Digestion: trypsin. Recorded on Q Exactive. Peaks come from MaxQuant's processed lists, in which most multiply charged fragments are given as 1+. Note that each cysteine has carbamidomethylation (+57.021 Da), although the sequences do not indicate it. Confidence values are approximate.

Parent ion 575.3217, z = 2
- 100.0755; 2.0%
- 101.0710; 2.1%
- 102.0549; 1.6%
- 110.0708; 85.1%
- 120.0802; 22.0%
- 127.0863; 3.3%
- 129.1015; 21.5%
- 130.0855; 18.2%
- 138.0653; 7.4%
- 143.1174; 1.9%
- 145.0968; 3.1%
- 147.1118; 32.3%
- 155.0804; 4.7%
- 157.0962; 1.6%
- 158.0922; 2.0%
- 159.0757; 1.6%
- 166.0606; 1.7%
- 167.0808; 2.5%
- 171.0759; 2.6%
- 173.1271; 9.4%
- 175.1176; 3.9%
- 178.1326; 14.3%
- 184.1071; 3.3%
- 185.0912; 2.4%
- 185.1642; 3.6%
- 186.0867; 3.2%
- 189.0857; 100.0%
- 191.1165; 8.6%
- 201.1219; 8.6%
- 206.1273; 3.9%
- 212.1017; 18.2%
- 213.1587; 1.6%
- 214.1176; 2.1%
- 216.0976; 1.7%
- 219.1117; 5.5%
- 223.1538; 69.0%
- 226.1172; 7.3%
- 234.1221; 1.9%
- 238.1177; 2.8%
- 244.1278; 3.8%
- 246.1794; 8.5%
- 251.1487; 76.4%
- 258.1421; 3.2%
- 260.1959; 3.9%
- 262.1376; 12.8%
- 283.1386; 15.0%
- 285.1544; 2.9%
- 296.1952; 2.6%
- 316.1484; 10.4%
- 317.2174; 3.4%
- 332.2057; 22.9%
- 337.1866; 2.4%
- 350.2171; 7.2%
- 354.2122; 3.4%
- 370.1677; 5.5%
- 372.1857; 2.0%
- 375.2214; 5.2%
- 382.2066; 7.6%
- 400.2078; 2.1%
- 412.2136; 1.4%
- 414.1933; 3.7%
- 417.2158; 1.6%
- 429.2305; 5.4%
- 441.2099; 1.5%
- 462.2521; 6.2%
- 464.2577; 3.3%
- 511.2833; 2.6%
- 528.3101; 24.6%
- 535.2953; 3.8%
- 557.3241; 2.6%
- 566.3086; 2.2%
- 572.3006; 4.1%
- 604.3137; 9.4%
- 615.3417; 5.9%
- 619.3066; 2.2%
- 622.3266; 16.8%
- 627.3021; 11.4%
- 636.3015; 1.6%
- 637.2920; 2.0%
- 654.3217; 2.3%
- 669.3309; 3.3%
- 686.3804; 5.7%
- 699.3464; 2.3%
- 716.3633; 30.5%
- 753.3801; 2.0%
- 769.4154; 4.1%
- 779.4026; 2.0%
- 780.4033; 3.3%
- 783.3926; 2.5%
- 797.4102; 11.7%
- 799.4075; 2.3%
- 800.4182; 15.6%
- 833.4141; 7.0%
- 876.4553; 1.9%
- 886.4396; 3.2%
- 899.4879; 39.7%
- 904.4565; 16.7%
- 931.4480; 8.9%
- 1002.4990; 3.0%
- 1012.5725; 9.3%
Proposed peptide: HLVNASPNAVK
Est. probability: 0.99
Monoisotopic mass: 1148.6302 Da
Precursor error: -1.2 ppm
Bond coverage: 9 of 10
Precursor neutral mass: 1148.629 Da
Order not shown by the fragments: P7-N8
Peak labels:
110.0708,imm. H
129.1015,y1-18
130.0855,y1-17
147.1118,y1
157.0962,internal SP-28
158.0922,internal NA-28
159.0757,internal AS
167.0808,internal SP-18
184.1071,internal PN-28
185.0912,internal SP
185.1642,internal LV-28
186.0867,internal NA
212.1017,internal PN
213.1587,internal LV
214.1176,internal VN
223.1538,a2
246.1794,y2
251.1487,b2
283.1386,internal PNA
285.1544,internal VNA
317.2174,y3
332.2057,b3-18
350.2171,b3
370.1677,internal NASP
372.1857,internal VNAS
382.2066,internal PNAV
417.2158,b8^2
464.2577,b4
511.2833,y5-17
528.3101,y5
535.2953,b5
566.3086,parent-18^2
604.3137,b6-18
615.3417,y6
622.3266,b6
686.3804,y7
783.3926,y8-17
800.4182,y8
833.4141,b8
886.4396,b9-18
899.4879,y9
904.4565,b9
1012.5725,y10